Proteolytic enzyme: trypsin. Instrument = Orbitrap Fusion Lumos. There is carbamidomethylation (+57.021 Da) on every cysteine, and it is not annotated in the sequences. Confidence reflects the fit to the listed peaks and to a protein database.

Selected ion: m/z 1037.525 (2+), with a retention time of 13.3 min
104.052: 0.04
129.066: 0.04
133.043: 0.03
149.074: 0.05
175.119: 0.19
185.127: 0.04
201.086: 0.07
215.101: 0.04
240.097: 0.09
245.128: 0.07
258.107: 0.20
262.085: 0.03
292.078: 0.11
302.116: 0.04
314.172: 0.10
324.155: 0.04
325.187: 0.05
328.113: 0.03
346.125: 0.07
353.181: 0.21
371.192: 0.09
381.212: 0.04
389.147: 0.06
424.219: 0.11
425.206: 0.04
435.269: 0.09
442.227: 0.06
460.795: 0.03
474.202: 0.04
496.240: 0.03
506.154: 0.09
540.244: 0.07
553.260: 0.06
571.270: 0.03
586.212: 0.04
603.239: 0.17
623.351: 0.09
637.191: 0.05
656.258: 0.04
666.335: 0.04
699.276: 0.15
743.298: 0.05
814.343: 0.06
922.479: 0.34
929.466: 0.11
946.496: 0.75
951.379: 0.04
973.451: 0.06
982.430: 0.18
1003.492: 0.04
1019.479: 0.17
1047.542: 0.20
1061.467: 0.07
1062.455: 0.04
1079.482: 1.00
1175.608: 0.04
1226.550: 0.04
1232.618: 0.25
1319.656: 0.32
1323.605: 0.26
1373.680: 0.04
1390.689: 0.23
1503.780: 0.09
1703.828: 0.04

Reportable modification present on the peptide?
No reportable modification.

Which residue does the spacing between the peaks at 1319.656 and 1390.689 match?
The difference is 71.033, which corresponds to alanine (A), residue mass 71.037.

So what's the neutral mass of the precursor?
Take the m/z, subtract 1.00728, multiply what remains by 2, and you get 2073.035 Da.

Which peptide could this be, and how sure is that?
EQLAELASGQTPPESFLTR, probability 99%

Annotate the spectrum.
946.496 -> y8, 1319.656 -> y12, 1232.618 -> y11, 1390.689 -> y13, 353.181 -> b3-H2O, 258.107 -> b2, 1047.542 -> y9, 175.119 -> y1, 424.219 -> b4-H2O, 929.466 -> y8-NH3, 314.172 -> int(LAE), 623.351 -> y5, 1503.780 -> y14, 371.192 -> b3, 240.097 -> b2-H2O, 201.086 -> int(AE), 553.260 -> b5-H2O, 442.227 -> b4, 185.127 -> int(LA), 1703.828 -> y16, 425.206 -> b4-NH3, 666.335 -> b6-H2O, 324.155 -> int(PPE), 1373.680 -> y13-NH3, 1175.608 -> y10, 571.270 -> b5
Likely co-fragmented peptide: MCTEDLPFPPAASCDSFK (2+, m/z 1036.94): 292.078 -> b2, 381.212 -> y3, 496.240 -> y4, 637.191 -> b5, 743.298 -> y6, 814.343 -> y7, 982.430 -> y9, 1079.482 -> y10, 1226.550 -> y11, 1323.605 -> y12